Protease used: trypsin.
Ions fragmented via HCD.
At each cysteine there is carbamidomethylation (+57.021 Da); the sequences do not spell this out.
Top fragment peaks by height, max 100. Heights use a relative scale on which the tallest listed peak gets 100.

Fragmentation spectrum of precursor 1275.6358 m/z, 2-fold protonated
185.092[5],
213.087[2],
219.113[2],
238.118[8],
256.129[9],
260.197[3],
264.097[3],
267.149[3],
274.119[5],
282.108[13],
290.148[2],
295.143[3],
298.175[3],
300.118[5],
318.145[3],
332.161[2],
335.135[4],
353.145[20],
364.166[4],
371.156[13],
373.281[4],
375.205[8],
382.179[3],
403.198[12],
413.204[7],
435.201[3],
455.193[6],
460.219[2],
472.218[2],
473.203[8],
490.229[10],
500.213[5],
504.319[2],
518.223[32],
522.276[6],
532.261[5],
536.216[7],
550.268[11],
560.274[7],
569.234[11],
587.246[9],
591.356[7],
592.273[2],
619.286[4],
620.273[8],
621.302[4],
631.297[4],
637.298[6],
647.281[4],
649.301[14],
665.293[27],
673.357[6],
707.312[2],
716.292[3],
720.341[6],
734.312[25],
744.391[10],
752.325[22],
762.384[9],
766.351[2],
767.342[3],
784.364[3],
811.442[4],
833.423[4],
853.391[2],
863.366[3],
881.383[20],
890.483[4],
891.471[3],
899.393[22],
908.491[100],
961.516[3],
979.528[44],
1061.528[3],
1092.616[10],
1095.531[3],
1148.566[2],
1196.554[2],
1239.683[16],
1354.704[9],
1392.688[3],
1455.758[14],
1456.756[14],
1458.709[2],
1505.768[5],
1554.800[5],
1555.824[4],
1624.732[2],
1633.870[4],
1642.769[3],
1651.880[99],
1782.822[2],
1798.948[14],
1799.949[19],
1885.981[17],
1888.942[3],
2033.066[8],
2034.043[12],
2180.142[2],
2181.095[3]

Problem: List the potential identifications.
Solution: DPSAFFSFPVTDFIAPGYSMIIK (confidence 0.99)

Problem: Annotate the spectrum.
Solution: 185.092 a2+, 213.087 b2+, 219.113 int. AF, 238.118 int. PSA-H2O, 256.129 int. PSA, 260.197 y2+, 267.149 int. FF-CO, 282.108 b3-H2O+, 295.143 int. FF, 298.175 int. PVT, 300.118 b3+, 318.145 int. PGY, 332.161 int. SFP, 353.145 b4-H2O+, 364.166 int. FFS-H2O, 371.156 b4+, 373.281 y3+, 382.179 int. FFS, 403.198 int. PSAF, 413.204 int. PVTD, 490.229 a5+, 500.213 b5-H2O+, 504.319 y4+, 518.223 b5+, 536.216 int. PGYSM, 550.268 int. PSAFF, 560.274 int. PVTDF, 591.356 y5+, 637.298 a6+, 647.281 b6-H2O+, 649.301 int. PGYSMI, 665.293 b6+, 673.357 int. PVTDFI, 734.312 b7-H2O+, 752.325 b7+, 811.442 y7+, 881.383 b8-H2O+, 890.483 y8-H2O+, 891.471 y8-NH3+, 899.393 b8+, 908.491 y8+, 961.516 y9-H2O+, 979.528 y9+, 1092.616 y10+, 1196.554 b11+, 1239.683 y11+, 1354.704 y12+, 1455.758 y13+, 1456.756 y13+ isotope, 1633.870 y15-H2O+, 1642.769 b15+, 1651.880 y15+, 1798.948 y16+, 1799.949 y16+ isotope, 1885.981 y17+, 2033.066 y18+, 2180.142 y19+

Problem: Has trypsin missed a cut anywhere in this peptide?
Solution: None.

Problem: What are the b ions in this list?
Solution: b2, b3, b4, b5, b6, b7, b8, b11 and b15.

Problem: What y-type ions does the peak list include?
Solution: y2, y3, y4, y5, y7, y8, y9, y10, y11, y12, y13, y15, y16, y17, y18 and y19.